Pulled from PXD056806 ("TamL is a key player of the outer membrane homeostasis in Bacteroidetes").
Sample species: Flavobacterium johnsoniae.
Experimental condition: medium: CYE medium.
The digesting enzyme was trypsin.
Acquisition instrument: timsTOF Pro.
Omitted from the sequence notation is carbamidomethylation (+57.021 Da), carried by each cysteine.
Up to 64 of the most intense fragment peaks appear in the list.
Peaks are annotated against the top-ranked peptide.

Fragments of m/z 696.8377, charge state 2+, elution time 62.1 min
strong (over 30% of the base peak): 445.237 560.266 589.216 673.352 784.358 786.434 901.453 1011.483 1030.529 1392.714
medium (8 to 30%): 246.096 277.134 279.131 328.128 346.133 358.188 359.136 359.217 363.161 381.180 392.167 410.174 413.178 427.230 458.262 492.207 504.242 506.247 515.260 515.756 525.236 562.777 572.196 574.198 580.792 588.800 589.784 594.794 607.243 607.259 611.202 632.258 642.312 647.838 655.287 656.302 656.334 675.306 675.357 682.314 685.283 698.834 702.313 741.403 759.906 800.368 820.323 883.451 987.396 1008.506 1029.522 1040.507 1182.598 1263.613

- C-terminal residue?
  The residue is lysine (K).

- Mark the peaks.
  445.237 y4; 560.266 y5; 673.352 y6; 786.434 y7; 901.453 y8; 1029.522 y9; 515.260 y9(2+); 588.800 y10(2+); 1263.613 y11; 492.207 b4; 607.243 b5; 427.230 y4-H2O; 656.334 y6-NH3; 883.451 y8-H2O; 589.216 b5-H2O; 702.313 b6-H2O; 504.242 int(FQDI)

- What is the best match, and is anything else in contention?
  ESFQDILDSNPK
Estimated probability: 99%

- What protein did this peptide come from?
  Methyltransferase FkbM family (Fjoh_0324, A5FN58), residues 91 to 102.